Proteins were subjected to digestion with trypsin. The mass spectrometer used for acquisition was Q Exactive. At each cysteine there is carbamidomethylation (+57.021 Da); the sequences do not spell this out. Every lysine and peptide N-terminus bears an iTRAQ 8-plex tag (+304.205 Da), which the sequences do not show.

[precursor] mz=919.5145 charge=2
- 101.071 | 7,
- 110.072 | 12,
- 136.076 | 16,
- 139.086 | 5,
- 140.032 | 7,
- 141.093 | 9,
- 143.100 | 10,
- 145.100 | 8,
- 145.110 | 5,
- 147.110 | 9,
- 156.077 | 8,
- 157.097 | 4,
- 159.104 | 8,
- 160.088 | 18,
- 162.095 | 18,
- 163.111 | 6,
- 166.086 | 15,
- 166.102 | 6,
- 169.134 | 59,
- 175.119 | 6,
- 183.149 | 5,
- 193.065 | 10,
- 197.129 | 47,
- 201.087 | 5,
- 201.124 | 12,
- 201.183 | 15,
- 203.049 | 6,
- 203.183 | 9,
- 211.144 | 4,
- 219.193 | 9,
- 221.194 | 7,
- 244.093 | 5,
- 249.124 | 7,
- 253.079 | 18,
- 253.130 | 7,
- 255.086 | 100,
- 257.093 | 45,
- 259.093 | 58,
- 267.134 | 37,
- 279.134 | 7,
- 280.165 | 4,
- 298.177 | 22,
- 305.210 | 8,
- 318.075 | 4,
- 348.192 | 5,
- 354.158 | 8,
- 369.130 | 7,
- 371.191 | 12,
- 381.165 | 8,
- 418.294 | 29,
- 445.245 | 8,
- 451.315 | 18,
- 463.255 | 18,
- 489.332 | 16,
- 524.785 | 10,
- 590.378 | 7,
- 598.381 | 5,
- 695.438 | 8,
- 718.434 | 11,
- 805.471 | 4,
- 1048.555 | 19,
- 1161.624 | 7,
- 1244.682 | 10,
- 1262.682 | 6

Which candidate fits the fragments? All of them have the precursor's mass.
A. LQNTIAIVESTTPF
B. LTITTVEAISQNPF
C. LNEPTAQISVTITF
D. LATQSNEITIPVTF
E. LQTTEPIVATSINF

Selected: D, LATQSNEITIPVTF. The matched b and y ions number 2 for A, 2 for B, 3 for C, 11 for D and 2 for E.

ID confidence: 0.99
Peak assignments:
101.07 → immonium Q
166.09 → y1
249.12 → y2-H2O
267.13 → y2
280.17 → int(PVT-H2O)
298.18 → int(PVT)
305.21 → tag ion
348.19 → y3-H2O
418.29 → b1
445.25 → y4-H2O
463.26 → y4
489.33 → b2
590.38 → b3
718.43 → b4
805.47 → b5
1048.56 → b7
1161.62 → b8
1244.68 → b9-H2O
1262.68 → b9